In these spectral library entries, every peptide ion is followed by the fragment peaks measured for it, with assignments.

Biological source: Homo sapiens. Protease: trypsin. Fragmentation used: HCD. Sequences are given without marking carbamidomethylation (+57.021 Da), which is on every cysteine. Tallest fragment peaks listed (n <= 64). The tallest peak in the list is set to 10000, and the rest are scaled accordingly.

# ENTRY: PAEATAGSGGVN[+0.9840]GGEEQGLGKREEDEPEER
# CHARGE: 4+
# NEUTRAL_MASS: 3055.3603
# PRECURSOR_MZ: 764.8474
(141.102, 715)[a(2)+]  (169.097, 696)[b(2)+]
(298.139, 1773)[b(3)+]  (304.161, 1543)[y(2)+]
(362.665, 753)  (369.177, 2168)[b(4)+]
(400.181, 669)  (452.212, 775)[b(5)-H2O+]
(470.223, 1318)[b(5)+]  (476.247, 533)
(523.247, 628)[b(6)-H2O+]  (530.255, 686)[y(4)+]
(541.262, 711)[b(6)+]  (562.789, 2149)
(562.863, 4589)  (562.934, 4537)
(563.014, 2816)  (563.103, 1596)
(563.284, 519)  (650.259, 536)
(658.808, 492)[y(10)++]  (659.300, 1890)[y(5)+]
(662.975, 642)[y(17)+++]  (681.973, 1567)[y(18)+++]
(687.316, 613)[y(11)++]  (714.331, 475)
(714.977, 472)  (715.365, 752)
(720.318, 6202)[y(19)+++]  (736.813, 567)
(753.350, 750)[y(20)+++]  (753.674, 1726)
(756.343, 517)  (760.349, 561)[parent-H2O++++]
(772.366, 2144)[y(13)++]  (781.352, 1698)[b(10)-H2O+]
(791.357, 692)[y(22)+++]  (791.693, 1105)[y(22)+++ isotope]
(799.351, 2979)[b(10)+]  (820.363, 507)[y(23)+++]
(821.036, 549)  (836.398, 2122)[y(14)++]
(839.377, 1679)[y(24)+++]  (855.394, 462)
(863.055, 1231)[y(25)+++]  (863.395, 2535)[y(25)+++ isotope]
(897.405, 1475)  (898.424, 1642)[b(11)+]
(900.923, 2196)[y(15)++]  (920.750, 1513)
(951.498, 623)  (952.422, 521)
(957.762, 608)  (964.098, 514)
(987.767, 592)  (993.954, 1585)[y(17)++]
(1014.435, 478)  (1022.466, 2951)[y(18)++]
(1071.464, 2182)[y(19)-NH3++]  (1079.747, 536)
(1079.975, 10000)[y(19)++]  (1129.498, 467)[y(20)++]
(1130.510, 477)  (1500.643, 558)
Confidence: confident

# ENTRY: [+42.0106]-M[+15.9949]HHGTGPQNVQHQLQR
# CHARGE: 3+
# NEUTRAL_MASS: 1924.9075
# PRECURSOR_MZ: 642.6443
(110.071, 10000)[imm(H)]  (129.102, 3406)
(155.093, 1328)  (175.119, 3298)[y(1)+]
(190.053, 1908)[b(1)+]  (195.088, 1587)[int HG]
(199.180, 1069)  (240.134, 1028)
(244.166, 3752)  (247.131, 1201)[int HH-CO]
(249.098, 1694)  (263.114, 3411)[b(2)-CH4SO+]
(266.125, 3589)[int QH]  (275.043, 1100)
(275.124, 1209)[int HH]  (303.177, 2036)[y(2)+]
(313.188, 1019)  (327.112, 3464)[b(2)+]
(340.161, 1096)[int PQN]  (341.194, 2886)[y(5)++]
(345.214, 1218)  (381.212, 1432)
(397.175, 1055)  (399.223, 3677)
(416.261, 3296)[y(3)+]  (420.690, 1172)
(436.175, 1851)[a(3)+]  (438.691, 1635)
(452.688, 2008)[b(8)++]  (454.756, 1082)[y(7)++]
(464.169, 1774)[b(3)+]  (509.711, 4014)[b(9)++]
(533.937, 1428)[y(14)+++]  (544.321, 4915)[y(4)+]
(545.317, 1422)  (559.779, 1097)
(615.258, 1780)[b(6)-CH4SO+]  (615.633, 1848)
(615.815, 1102)[y(10)-NH3++]  (620.339, 1442)
(621.639, 1395)  (624.327, 1259)[y(10)++]
(652.837, 1790)[y(11)++]  (664.345, 1265)[y(5)-NH3+]
(679.253, 1161)[b(6)+]  (681.379, 8647)[y(5)+]
(683.371, 1109)  (692.301, 1180)
(699.869, 1119)  (703.360, 1196)[y(12)++]
(714.855, 1134)  (723.357, 1597)[y(13)-NH3++]
(731.879, 2578)[y(13)++]  (732.370, 2097)
(791.903, 2463)[y(14)-NH3++]  (792.393, 1135)
(794.405, 1132)  (800.396, 1967)[y(14)++]
(809.438, 9448)[y(6)+]  (819.410, 1033)
(831.441, 1727)  (849.890, 1091)
(908.485, 2173)  (1022.527, 1630)
Confidence: confident

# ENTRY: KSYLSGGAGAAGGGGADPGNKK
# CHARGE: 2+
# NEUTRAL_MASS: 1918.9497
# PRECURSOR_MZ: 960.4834
(110.073, 280)  (129.100, 391)
(223.155, 1331)  (251.100, 277)[int SY]
(251.149, 3166)  (258.142, 262)[int LSG]
(269.123, 532)[int PGN]  (275.207, 330)[y(2)+]
(276.154, 467)  (277.117, 471)
(288.118, 455)  (290.160, 692)
(352.197, 939)  (364.187, 377)[int SYL]
(380.192, 846)  (389.248, 330)[y(3)+]
(397.218, 1278)[int PGNK]  (409.217, 477)
(415.228, 548)  (423.222, 969)
(435.187, 467)  (446.271, 307)[y(4)+]
(464.284, 484)[a(4)+]  (492.282, 594)[b(4)+]
(510.265, 777)  (520.250, 449)
(525.312, 646)  (526.297, 514)[y(5)-NH3+]
(538.260, 2855)  (543.323, 10000)[y(5)+]
(552.266, 373)  (561.301, 277)[b(5)-H2O+]
(564.227, 730)  (579.313, 329)[b(5)+]
(609.286, 1905)  (657.335, 901)
(667.316, 409)  (685.329, 1947)
(692.323, 793)  (710.333, 6770)
(736.398, 444)[a(8)+]  (764.392, 453)[b(8)+]
(786.370, 481)  (796.360, 575)
(799.330, 312)  (814.371, 3364)[b(20)-H2O++]
(823.417, 1881)  (832.381, 1268)
(886.362, 438)  (892.447, 485)[b(10)+]
(924.457, 460)  (942.465, 2226)
(957.473, 675)[y(11)+]  (963.487, 612)[b(11)+]
(1028.506, 502)[y(12)+]  (1156.568, 848)[y(14)+]
(1227.609, 321)[y(15)+]  (1262.605, 301)[b(16)+]
(1284.620, 282)[y(16)+]  (1341.647, 972)[y(17)+]
(1359.634, 353)[b(17)-H2O+]  (1377.635, 4444)[b(17)+]
(1428.677, 1140)[y(18)+]  (1541.751, 305)[y(19)+]
Confidence: confident

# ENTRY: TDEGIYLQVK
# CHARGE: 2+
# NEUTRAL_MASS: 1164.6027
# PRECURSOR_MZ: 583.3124
(84.045, 2581)[imm(E-H2O)]  (84.082, 6455)[imm(K-NH3)]
(85.011, 534)  (86.097, 6079)[imm(L/I)]
(101.071, 1141)[imm(Q)]  (102.056, 2590)[imm(E)]
(110.072, 1548)  (120.081, 4526)
(127.087, 534)  (129.066, 1776)
(129.103, 10000)[y(1)-H2O+]  (130.065, 503)
(130.087, 1899)[y(1)-NH3+]  (136.076, 3269)[imm(Y)]
(143.118, 538)  (145.097, 728)
(147.113, 2959)[y(1)+]  (160.043, 541)
(171.077, 2810)  (173.129, 662)
(175.120, 528)  (177.103, 3628)
(178.054, 2515)  (187.072, 544)
(189.087, 3237)[a(2)+]  (197.129, 2086)
(199.072, 505)[b(2)-H2O+]  (200.140, 671)
(201.124, 750)  (203.122, 743)
(205.098, 978)  (210.026, 890)
(215.140, 740)  (217.082, 5825)[b(2)+]
(225.124, 505)  (226.155, 317)
(228.135, 710)  (237.124, 495)
(242.151, 475)  (245.076, 1210)
(246.181, 1074)[y(2)+]  (278.155, 649)
(290.086, 602)  (292.130, 554)
(302.099, 535)[int DEG]  (334.178, 625)[int GIY]
(356.231, 829)[y(3)-H2O+]  (357.216, 767)[y(3)-NH3+]
(374.239, 782)[y(3)+]  (385.137, 812)[b(4)-H2O+]
(403.145, 1085)[b(4)+]  (405.212, 1064)[int YLQ]
(445.208, 322)  (487.323, 1422)[y(4)+]
(488.237, 576)  (510.267, 1393)
(566.817, 542)  (650.389, 4509)[y(5)+]
(763.473, 691)[y(6)+]  (812.490, 634)
(820.493, 2175)[y(7)+]  (893.412, 569)
(931.522, 316)[y(8)-H2O+]  (949.540, 1731)[y(8)+]
Confidence: confident